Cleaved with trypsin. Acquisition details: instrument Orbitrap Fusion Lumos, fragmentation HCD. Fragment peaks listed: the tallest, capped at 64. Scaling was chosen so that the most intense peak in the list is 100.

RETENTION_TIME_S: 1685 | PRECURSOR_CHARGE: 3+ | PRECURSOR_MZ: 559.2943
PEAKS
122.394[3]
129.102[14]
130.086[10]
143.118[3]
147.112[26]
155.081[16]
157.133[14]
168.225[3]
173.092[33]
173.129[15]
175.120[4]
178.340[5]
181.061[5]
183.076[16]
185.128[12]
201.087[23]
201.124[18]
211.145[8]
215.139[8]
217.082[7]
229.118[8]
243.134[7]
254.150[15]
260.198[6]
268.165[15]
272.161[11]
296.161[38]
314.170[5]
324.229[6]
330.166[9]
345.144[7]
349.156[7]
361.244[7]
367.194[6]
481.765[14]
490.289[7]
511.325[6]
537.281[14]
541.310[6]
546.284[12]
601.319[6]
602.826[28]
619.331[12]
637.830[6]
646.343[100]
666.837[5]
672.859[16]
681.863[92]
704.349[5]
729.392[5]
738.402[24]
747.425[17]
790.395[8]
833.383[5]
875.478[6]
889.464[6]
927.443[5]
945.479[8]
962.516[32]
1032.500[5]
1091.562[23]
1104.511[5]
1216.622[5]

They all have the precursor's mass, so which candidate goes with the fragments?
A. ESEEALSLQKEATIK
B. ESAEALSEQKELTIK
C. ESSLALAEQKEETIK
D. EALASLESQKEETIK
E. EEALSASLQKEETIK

Candidate D. Matching the b and y ions to the spectrum gives 4 for A, 4 for B, 9 for C, 17 for D and 7 for E.

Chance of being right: 99%
Matched peaks: 646.34 -> y(11)++ | 681.86 -> y(12)++ | 296.16 -> b(3)-H2O | 173.09 -> a(2) | 962.52 -> y(8) | 602.83 -> y(10)++ | 147.11 -> y(1) | 738.40 -> y(13)++ | 1091.56 -> y(9) | 201.09 -> b(2) | 201.12 -> internal SL | 747.43 -> y(6) | 183.08 -> b(2)-H2O | 672.86 -> y(12)-H2O++ | 254.15 -> internal LAS-H2O | 173.13 -> internal SL-CO | 129.10 -> y(1)-H2O | 537.28 -> y(9)-H2O++ | 481.77 -> y(8)++ | 157.13 -> internal AL-CO | 185.13 -> internal AL | 546.28 -> y(9)++ | 619.33 -> y(5) | 272.16 -> internal LAS | 130.09 -> y(1)-NH3 | 330.17 -> internal SLE | 215.14 -> internal TI | 945.48 -> y(8)-NH3 | 490.29 -> y(4) | 361.24 -> y(3) | 243.13 -> internal LE | 345.14 -> internal ESQ | 217.08 -> internal ES | 875.48 -> y(7) | 260.20 -> y(2) | 367.19 -> b(4)-H2O | 601.32 -> y(5)-H2O | 637.83 -> y(11)-NH3++ | 729.39 -> y(13)-H2O++ | 314.17 -> b(3)